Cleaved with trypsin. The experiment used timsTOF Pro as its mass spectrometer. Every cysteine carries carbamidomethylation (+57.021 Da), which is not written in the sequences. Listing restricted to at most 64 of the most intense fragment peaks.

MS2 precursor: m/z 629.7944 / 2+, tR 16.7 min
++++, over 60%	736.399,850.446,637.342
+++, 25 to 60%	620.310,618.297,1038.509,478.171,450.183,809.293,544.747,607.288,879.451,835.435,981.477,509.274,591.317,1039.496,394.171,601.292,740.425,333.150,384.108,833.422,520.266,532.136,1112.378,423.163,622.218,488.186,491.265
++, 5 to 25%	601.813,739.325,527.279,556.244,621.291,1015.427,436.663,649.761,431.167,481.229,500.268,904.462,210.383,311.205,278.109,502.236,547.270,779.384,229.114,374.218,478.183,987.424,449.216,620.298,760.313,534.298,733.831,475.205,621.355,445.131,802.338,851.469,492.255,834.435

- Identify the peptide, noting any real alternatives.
  GYGMNVQQHPK
How sure: confident, 99%

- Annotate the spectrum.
  736.399 [y(6)]; 850.446 [y(7)]; 637.342 [y(5)]; 620.310 [y(5)-17]; 1038.509 [y(9)]; 981.477 [y(8)]; 509.274 [y(4)]; 601.292 [y(10)^2+]; 833.422 [y(7)-17]; 491.265 [y(4)-18]; 621.291 [precursor-17^2+]; 1015.427 [b(9)]; 278.109 [b(3)]; 492.255 [y(4)-17]

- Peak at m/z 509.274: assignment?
  Peak at m/z 509.274, assigned y(4): the last 4 residues (QHPK), charge 1+.